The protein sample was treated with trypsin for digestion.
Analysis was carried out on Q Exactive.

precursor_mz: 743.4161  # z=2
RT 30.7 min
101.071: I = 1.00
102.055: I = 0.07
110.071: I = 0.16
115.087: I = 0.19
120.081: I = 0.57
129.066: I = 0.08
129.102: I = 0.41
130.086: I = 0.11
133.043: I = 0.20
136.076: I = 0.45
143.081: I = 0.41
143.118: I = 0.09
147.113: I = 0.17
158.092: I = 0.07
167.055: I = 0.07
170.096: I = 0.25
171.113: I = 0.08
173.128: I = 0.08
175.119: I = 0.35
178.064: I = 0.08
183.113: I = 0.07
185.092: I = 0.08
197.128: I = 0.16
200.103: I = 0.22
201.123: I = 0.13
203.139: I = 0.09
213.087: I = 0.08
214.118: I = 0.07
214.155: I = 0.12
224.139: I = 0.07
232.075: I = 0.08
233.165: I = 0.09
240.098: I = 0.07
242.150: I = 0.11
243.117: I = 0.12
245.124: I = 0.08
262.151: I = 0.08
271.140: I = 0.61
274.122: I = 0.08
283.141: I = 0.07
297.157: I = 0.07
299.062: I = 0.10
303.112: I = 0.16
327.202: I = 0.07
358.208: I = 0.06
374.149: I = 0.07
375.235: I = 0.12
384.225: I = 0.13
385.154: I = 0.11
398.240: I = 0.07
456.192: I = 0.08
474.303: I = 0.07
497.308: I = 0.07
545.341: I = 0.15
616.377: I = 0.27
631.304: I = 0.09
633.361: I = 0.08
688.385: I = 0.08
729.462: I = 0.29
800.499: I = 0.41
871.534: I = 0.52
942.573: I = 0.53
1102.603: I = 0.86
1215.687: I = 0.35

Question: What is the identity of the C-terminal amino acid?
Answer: Residue: arginine (R).

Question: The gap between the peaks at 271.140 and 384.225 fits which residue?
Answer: Spacing 113.085 -> leucine or isoleucine (L/I), residue mass 113.084.

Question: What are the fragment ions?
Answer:
Q immonium	101.071
a2	115.087
C(cam) immonium	133.043
b2	143.081
internal AV-CO	143.118
y1-NH3	158.092
internal AV	171.113
internal LS-CO	173.128
y1	175.119
internal LS-H2O	183.113
internal AQ	200.103
internal LS	201.123
internal AAA	214.118
internal QL-CO	214.155
internal C(+57.02)A	232.075
internal QL	242.150
y2-NH3	245.124
y2	262.151
b3	271.140
internal LC(+57.02)	274.122
internal C(+57.02)AA	303.112
internal AAAL	327.202
y3-NH3	358.208
internal C(+57.02)AAA	374.149
y3	375.235
b4	384.225
y4	474.303
y5	545.341
y6	616.377
y7	729.462
y8	800.499
y9	871.534
y10	942.573
y11	1102.603
y12	1215.687

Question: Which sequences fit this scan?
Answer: AAQLC(+57.02)AAALAAVLSR
Probability correct: 99%

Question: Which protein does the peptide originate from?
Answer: Hexokinase-3 (HK3, F6Z3G9), residues 395 to 409.